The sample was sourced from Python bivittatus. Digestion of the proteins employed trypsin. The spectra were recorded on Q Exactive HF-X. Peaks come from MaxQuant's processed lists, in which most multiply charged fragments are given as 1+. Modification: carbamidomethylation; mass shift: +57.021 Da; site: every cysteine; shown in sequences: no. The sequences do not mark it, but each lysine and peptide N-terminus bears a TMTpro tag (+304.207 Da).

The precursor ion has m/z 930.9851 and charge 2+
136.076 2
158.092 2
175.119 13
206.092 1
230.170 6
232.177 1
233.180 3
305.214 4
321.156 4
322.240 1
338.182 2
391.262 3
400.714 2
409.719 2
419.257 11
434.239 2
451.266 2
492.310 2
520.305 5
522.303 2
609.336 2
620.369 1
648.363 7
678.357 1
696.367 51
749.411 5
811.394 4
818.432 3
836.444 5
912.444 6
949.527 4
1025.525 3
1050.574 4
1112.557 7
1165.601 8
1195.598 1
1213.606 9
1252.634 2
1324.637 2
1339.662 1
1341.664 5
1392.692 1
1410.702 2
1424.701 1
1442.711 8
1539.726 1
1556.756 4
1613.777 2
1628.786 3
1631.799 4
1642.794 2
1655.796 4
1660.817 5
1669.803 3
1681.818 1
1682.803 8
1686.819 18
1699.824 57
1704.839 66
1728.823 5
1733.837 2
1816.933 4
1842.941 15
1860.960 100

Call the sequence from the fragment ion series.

For precursor m/z 930.9851 and charge 2+: neutral mass 1859.956 Da.

The y ladder begins at 19.018 (water plus a proton) and is read from the C-terminus:
y1 175.119: +156.101 = R
y2 338.182: +163.063 = Y
y3 451.266: +113.084 = L/I
y4 522.303: +71.037 = A
y5 609.336: +87.033 = S
y6 696.367: +87.031 = S
y7 811.394: +115.027 = D
y8 912.444: +101.050 = T
y9 1025.525: +113.081 = L/I
y10 1112.557: +87.032 = S
y11 1213.606: +101.049 = T
y12 1341.664: +128.058 = Q
y13 1442.711: +101.047 = T
The last y ion falls 418.25 short of MH+, which corresponds to N with the terminal +304.21

From the N-terminus, the b series, with one proton (1.007) as its origin:
b1 419.257: +418.250 = N with the terminal +304.21
b2 520.305: +101.048 = T
b3 648.363: +128.058 = Q
b4 749.411: +101.048 = T
b5 836.444: +87.033 = S
b6 949.527: +113.083 = L/I
b7 1050.574: +101.047 = T
b8 1165.601: +115.027 = D
b9 1252.634: +87.033 = S
b10 1339.662: +87.028 = S
b11 1410.702: +71.040 = A
What remains between the final b ion and the whole peptide (MH+, less water)? 432.25 = residues not identified by this step

The peptide comes out as NTQTSITDSSALYR, calculated mass 1859.955 Da. The steps do not tell L from I, so the letters chosen there are not shown by the ladders.

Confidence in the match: 0.99
Annotation: 136.076 Imm-Y, 158.092 y(1)-NH3, 175.119 y(1), 305.214 whole tag, 321.156 y(2)-NH3, 338.182 y(2), 391.262 a(1), 419.257 b(1), 434.239 y(3)-NH3, 451.266 y(3), 492.310 a(2), 520.305 b(2), 522.303 y(4), 609.336 y(5), 620.369 a(3), 648.363 b(3), 678.357 y(6)-H2O, 696.367 y(6), 749.411 b(4), 811.394 y(7), 818.432 b(5)-H2O, 836.444 b(5), 912.444 y(8), 949.527 b(6), 1025.525 y(9), 1050.574 b(7), 1112.557 y(10), 1165.601 b(8), 1195.598 y(11)-H2O, 1213.606 y(11), 1252.634 b(9), 1324.637 y(12)-NH3, 1339.662 b(10), 1341.664 y(12), 1392.692 b(11)-H2O, 1410.702 b(11), 1424.701 y(13)-H2O, 1442.711 y(13), 1860.960 precursor